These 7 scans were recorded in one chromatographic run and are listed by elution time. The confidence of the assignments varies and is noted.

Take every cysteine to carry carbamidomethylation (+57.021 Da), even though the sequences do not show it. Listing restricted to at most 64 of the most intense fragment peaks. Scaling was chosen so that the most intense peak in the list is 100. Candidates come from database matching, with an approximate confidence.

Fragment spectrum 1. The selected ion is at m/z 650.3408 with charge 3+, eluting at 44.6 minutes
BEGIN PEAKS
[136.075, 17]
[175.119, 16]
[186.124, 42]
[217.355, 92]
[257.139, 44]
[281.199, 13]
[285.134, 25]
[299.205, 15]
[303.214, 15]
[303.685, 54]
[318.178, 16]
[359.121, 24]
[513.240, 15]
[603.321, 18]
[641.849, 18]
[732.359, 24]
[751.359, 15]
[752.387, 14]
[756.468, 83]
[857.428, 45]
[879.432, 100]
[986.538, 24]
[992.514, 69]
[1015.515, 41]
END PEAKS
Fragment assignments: 175.119 -> y1; 303.214 -> y2; 603.321 -> y5; 732.359 -> y6; 879.432 -> y7; 992.514 -> y8; 186.124 -> b2; 299.205 -> b3; 857.428 -> b8; 281.199 -> b3-H2O; 359.121 -> DQD internal
Suggested sequence: GKITVDQDVIFENGEKR via the M+1 peak, probability 0.99

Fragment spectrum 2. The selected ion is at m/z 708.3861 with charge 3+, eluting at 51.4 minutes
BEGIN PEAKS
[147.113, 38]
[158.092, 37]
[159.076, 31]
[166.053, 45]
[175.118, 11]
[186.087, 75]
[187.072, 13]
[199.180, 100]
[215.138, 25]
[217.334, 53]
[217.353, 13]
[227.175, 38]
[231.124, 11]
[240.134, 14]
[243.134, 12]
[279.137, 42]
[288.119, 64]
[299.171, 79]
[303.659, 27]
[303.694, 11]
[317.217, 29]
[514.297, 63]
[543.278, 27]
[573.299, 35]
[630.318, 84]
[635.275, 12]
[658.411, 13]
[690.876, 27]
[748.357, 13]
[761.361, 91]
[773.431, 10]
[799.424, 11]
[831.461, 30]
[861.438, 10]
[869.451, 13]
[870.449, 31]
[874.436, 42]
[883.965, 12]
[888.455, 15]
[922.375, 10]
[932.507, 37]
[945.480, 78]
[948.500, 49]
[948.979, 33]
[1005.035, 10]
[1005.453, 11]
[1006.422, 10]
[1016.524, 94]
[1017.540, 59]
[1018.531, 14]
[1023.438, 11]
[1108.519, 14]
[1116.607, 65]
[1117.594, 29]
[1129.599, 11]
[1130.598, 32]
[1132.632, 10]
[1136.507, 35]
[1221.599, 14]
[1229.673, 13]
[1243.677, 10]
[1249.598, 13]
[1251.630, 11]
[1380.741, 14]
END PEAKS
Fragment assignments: 147.113 -> y1; 317.217 -> y3; 658.411 -> y6; 773.431 -> y7; 888.455 -> y8; 1130.598 -> y10; 1243.677 -> y11; 1380.741 -> y12; 690.876 -> y12++; 883.965 -> y15++; 948.500 -> y16++; 1005.035 -> y17++; 227.175 -> b2; 870.449 -> y8-H2O; 861.438 -> b7-H2O; 199.180 -> a2
Suggested sequence: ILEEEKHINKDDIIDAVK via the M+1 peak, probability 0.99

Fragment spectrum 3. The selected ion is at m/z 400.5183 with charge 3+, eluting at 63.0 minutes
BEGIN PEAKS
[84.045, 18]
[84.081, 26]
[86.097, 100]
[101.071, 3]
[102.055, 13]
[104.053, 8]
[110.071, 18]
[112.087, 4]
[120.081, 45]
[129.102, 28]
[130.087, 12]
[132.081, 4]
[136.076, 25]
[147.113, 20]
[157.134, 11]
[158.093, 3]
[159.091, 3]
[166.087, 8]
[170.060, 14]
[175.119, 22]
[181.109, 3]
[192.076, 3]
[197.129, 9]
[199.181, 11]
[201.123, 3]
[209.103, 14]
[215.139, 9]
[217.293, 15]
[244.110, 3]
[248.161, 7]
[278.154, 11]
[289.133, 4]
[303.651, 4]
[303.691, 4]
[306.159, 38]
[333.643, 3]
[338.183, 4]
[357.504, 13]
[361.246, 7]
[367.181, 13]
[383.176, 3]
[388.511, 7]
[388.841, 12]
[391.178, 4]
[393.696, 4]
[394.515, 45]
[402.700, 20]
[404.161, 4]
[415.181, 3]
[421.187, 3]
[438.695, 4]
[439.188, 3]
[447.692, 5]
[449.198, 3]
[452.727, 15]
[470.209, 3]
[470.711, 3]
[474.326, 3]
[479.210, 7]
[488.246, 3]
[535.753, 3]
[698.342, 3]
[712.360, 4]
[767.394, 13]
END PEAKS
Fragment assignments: 175.119 -> y1; 306.159 -> y2; 415.181 -> y7++; 479.210 -> y8++; 535.753 -> y9++; 357.504 -> y9+++; 158.093 -> y1-NH3; 289.133 -> y2-NH3; 470.209 -> y8-H2O++; 102.055 -> a1; 215.139 -> a2; 394.515 -> prec-H2O+++; 84.045 -> imm E-H2O; 86.097 -> imm L/I; 101.071 -> imm Q; 104.053 -> imm M; 112.087 -> imm R-NH3; 470.711 -> y8-H2O++ isotope
Suggested sequence: ELQSLGLDMR plus a calcium ion in place of two protons (+37.947 Da), site not determined, probability 0.45

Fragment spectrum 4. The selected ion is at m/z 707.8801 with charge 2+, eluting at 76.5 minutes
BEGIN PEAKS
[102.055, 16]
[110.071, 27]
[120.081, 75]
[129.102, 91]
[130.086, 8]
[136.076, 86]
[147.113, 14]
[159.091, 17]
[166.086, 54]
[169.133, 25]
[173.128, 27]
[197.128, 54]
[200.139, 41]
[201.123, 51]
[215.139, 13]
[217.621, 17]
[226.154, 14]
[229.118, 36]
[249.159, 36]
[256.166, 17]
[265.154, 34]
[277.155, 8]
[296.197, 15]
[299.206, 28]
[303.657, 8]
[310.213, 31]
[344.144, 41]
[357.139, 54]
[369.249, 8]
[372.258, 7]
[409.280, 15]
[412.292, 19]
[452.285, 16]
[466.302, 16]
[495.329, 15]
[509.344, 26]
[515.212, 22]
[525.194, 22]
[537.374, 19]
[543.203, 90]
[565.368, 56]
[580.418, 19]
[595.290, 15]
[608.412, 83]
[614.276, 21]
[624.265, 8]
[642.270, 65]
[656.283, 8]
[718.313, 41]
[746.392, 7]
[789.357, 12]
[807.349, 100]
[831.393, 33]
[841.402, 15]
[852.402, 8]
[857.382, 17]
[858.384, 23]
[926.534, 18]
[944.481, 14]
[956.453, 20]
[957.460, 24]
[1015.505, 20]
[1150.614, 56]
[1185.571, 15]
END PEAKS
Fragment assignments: 166.086 -> y1; 265.154 -> y2; 807.349 -> y8; 200.139 -> b2; 299.206 -> b3; 495.329 -> b5; 608.412 -> b6; 1150.614 -> b12; 580.418 -> a6; 296.197 -> VPV internal; 310.213 -> PVI internal; 357.139 -> PGSD internal; 409.280 -> VPVI internal; 543.203 -> PGSDGE internal; 102.055 -> imm E; 120.081 -> imm F
Suggested sequence: AKVPVIPGSDGEVF, probability 0.85

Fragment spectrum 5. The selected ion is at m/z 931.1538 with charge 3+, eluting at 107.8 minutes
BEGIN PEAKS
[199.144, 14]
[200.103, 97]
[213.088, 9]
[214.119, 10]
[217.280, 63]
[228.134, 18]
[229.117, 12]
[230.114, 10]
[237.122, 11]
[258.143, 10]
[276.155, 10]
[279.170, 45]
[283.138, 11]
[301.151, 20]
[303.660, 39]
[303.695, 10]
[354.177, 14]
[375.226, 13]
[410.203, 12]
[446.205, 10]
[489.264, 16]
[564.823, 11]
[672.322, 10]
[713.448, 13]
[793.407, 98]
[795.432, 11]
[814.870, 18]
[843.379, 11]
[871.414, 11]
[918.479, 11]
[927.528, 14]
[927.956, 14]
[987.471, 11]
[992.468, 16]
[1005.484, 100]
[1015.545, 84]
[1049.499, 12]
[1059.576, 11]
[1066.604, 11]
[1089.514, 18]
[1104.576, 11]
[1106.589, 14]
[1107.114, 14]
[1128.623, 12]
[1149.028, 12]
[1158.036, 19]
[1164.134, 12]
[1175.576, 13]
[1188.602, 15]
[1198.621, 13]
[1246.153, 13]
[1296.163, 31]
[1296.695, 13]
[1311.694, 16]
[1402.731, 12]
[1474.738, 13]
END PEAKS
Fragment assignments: 276.155 -> y2; 375.226 -> y3; 489.264 -> y4; 918.479 -> y8; 1015.545 -> y9; 1128.623 -> y10; 564.823 -> y10++; 1106.589 -> y19++; 1164.134 -> y20++; 1296.163 -> y22++; 200.103 -> b2; 301.151 -> b3; 258.143 -> y2-H2O; 283.138 -> b3-H2O; 446.205 -> b4-H2O
Suggested sequence: AQTYN(+0.98)MLDNILRVEIPTQTVNVEK via the M+1 peak, probability 0.40; or AQTYNMLDN(+0.98)ILRVEIPTQTVNVEK via the M+1 peak, probability 0.35; or AQTYNMLDNILRVEIPTQTVNVEK via the M+2 peak, probability 0.15
Deamidation and a 13C precursor both add about 1 Da.

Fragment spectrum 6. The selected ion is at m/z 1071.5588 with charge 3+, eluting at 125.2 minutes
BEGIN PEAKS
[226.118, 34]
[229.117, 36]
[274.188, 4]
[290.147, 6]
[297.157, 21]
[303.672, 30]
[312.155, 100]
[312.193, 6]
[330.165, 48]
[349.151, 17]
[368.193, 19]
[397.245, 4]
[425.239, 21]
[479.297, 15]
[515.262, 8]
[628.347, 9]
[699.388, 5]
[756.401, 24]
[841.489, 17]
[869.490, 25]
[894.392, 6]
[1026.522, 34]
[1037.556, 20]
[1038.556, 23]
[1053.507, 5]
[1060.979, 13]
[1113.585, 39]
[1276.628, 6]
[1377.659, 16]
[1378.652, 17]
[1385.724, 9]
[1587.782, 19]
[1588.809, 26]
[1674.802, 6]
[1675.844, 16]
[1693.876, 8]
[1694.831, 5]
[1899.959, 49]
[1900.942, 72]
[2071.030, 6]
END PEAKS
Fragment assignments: 479.297 -> y4; 1026.522 -> y9; 1276.628 -> y11; 1377.659 -> y12; 1587.782 -> y14; 1900.942 -> y17; 2071.030 -> y19; 229.117 -> b2; 330.165 -> b3; 312.155 -> b3-H2O; 425.239 -> b4-H2O; 226.118 -> PQ internal; 290.147 -> AAF internal; 297.157 -> PQA internal; 312.193 -> TIP internal; 368.193 -> PQAA internal; 515.262 -> PQAAF internal; 628.347 -> PQAAFL internal; 1378.652 -> y12 isotope
Suggested sequence: DLTIPQAAFLAGLPQ(+0.98)SPITYSPYTADGKFK via the M+1 peak, probability 0.55; or DLTIPQAAFLAGLPQSPITYSPYTADGKFK via the M+2 peak, probability 0.25; or DLTIPQ(+0.98)AAFLAGLPQSPITYSPYTADGKFK via the M+1 peak, probability 0.10
Deamidation and a 13C precursor both add about 1 Da.

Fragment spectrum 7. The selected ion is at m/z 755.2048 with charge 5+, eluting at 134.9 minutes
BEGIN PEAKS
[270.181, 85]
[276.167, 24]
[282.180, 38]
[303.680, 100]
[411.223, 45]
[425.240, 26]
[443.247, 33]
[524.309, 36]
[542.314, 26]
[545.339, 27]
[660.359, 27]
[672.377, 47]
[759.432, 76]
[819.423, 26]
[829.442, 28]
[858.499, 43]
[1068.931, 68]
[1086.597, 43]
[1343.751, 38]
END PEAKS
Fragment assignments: 545.339 -> y4; 660.359 -> y5; 759.432 -> y6; 858.499 -> y7; 1086.597 -> y9; 1343.751 -> y12; 672.377 -> y12++; 819.423 -> y14++; 542.314 -> b5; 411.223 -> b4-H2O; 524.309 -> b5-H2O; 282.180 -> PLA internal; 443.247 -> EVTI internal
Suggested sequence: VEVTIPLAPVTLRAEDVSQDMYGSIDLVVDKIER via the M+1 peak, probability 0.60

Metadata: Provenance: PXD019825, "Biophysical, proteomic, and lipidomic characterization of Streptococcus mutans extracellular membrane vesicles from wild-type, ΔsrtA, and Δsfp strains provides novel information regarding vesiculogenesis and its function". The sample material stems from Streptococcus mutans serotype C. Sample details: material: cytoplasmic membrane; medium: Terleckyj defined medium; genotype: wild type. Cleavage enzyme: trypsin. Mass spectrometer used: Q Exactive HF.